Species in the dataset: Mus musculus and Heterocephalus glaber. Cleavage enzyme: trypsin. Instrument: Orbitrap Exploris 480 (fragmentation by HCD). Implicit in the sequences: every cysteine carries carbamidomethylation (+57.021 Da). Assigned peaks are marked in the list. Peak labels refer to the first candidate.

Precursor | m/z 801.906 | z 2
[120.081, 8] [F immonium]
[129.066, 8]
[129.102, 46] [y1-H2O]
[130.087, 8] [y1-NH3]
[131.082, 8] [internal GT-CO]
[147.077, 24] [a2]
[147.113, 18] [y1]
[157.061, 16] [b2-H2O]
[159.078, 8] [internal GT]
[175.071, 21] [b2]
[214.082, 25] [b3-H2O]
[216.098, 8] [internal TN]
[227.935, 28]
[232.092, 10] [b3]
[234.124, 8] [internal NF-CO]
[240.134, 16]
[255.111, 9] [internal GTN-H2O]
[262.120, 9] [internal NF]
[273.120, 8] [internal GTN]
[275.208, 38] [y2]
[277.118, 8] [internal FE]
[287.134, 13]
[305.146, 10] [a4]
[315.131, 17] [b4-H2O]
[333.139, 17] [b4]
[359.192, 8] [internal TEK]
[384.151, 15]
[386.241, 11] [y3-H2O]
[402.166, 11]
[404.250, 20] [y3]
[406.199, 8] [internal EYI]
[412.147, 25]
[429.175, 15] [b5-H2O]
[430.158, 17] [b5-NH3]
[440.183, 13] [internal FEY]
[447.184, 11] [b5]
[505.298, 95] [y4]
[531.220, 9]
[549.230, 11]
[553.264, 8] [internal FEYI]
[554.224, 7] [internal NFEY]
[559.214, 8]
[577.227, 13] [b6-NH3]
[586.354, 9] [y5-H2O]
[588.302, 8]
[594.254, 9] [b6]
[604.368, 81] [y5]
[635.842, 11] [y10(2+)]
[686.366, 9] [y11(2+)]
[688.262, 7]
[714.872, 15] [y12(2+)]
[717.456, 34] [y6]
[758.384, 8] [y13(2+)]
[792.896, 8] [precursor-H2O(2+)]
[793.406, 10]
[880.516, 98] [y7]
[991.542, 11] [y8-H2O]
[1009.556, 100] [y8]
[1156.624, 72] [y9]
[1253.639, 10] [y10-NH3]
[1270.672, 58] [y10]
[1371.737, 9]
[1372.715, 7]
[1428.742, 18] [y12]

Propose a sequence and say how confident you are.
SSGTNFEYIVTEKK
Certainty: 99%
Alternative assignments: none

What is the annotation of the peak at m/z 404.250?
It is y3 at m/z 404.250: the last 3 residues (EKK), charge 1+.

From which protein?
Enoyl-CoA hydratase, mitochondrial (ECHS1, A0A0P6IX54, Heterocephalus glaber), residues 28 to 41 (other genes whose proteins hold it: 1).

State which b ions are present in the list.
b2, b3, b4, b5 and b6.